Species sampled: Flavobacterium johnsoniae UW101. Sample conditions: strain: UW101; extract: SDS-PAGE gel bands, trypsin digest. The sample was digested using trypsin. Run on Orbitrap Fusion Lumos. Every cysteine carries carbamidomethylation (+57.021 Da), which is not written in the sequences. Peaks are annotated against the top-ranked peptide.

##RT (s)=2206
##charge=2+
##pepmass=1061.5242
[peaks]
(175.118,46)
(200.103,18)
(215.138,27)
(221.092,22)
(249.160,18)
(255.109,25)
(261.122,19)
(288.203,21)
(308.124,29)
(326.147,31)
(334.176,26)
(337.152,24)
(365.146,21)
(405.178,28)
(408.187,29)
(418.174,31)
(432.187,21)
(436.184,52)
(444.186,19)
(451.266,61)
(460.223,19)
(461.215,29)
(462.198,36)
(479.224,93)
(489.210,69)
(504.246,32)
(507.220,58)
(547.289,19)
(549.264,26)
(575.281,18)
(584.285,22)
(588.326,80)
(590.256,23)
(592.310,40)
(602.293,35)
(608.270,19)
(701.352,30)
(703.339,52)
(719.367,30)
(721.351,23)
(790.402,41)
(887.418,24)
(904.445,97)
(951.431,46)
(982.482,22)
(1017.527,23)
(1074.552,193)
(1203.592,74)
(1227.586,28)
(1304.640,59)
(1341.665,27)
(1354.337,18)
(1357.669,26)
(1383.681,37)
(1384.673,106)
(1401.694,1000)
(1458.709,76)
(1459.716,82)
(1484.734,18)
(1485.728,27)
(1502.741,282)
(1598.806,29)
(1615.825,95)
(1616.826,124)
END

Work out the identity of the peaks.
| m/z | ion |
|---|---|
| 175.118 | y1+ +R |
| 288.203 | y2+ +L |
| 451.266 | y3+ +Y |
| 588.326 | y4+ +H |
| 719.367 | y5+ +M |
| 790.402 | y6+ +A |
| 904.445 | y7+ +N |
| 1017.527 | y8+ +I |
| 1074.552 | y9+ +G |
| 1203.592 | y10+ +E |
| 1304.640 | y11+ +T |
| 1401.694 | y12+ +P |
| 701.352 | y12++ |
| 1502.741 | y13+ +T |
| 1615.825 | y14+ +L |
| 200.103 | b3+ +AAG |
| 507.220 | b6+ +SGY |
| 721.351 | b8+ +LT |
| 887.418 | y7-NH3+ |
| 1383.681 | y12-H2O+ |
| 1384.673 | y12-NH3+ |
| 1484.734 | y13-H2O+ |
| 1485.728 | y13-NH3+ |
| 1598.806 | y14-NH3+ |
| 326.147 | b5-H2O+ |
| 489.210 | b6-H2O+ |
| 703.339 | b8-H2O+ |
| 479.224 | a6+ |
| 215.138 | int LT |
| 221.092 | int GY |
| 308.124 | int SGY |
| 334.176 | int GYL |
| 365.146 | int GSGY |
| 1616.826 | y14+ 13C |

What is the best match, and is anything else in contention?
* AAGSGYLTPTEGINAMHYLR: confident, 99%

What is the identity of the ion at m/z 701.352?
m/z 701.352 is labelled y12++, which refers to the last 12 residues (PTEGINAMHYLR), charge 2+.